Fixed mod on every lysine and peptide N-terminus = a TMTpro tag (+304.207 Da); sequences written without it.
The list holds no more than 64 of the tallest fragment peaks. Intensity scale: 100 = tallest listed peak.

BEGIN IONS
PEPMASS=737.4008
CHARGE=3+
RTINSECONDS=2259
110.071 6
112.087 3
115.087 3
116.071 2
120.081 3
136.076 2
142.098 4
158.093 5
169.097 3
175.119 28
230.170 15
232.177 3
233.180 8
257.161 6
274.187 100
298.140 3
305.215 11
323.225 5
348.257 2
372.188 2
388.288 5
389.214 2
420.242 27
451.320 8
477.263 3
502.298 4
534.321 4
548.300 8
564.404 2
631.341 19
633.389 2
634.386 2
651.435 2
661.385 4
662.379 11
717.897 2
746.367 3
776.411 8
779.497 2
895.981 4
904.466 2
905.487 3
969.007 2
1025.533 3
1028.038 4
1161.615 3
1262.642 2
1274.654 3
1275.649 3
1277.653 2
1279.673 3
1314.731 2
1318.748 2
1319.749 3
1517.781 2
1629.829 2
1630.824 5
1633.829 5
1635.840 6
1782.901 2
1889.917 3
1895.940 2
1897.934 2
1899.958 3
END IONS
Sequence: N(deam)GALDQQKDELDVR (confidence 0.99)
Modifications: deamidation on N1
Formula: C81[13C]14H158N22[15N]4O33
Error: -1.4 ppm
Intensity explained: 60%
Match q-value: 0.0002
Source protein: Nucleoprotein TPR (TPR, P12270)
Taxon: Homo sapiens
Order taken from the database: Q7-K8
Peaks accounted for:
274.19,y2
175.12,y1
420.24,b1
631.34,y5
305.22,intact tag
776.41,b5
548.30,b3
257.16,y2-NH3
158.09,y1-NH3
661.39,b4
895.98,y13++
502.30,y4
746.37,y6
112.09,imm. R-NH3
477.26,b2
717.90,y9++
372.19,y3-NH3
969.01,b12++
904.47,b6
389.21,y3
633.39,a4

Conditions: The sample originates from Homo sapiens. Sample details: strain: LNCaP; material: nuclear lysate. The proteins had been digested by trypsin. Fragmentation was carried out by HCD, with Orbitrap Exploris 480 as the instrument.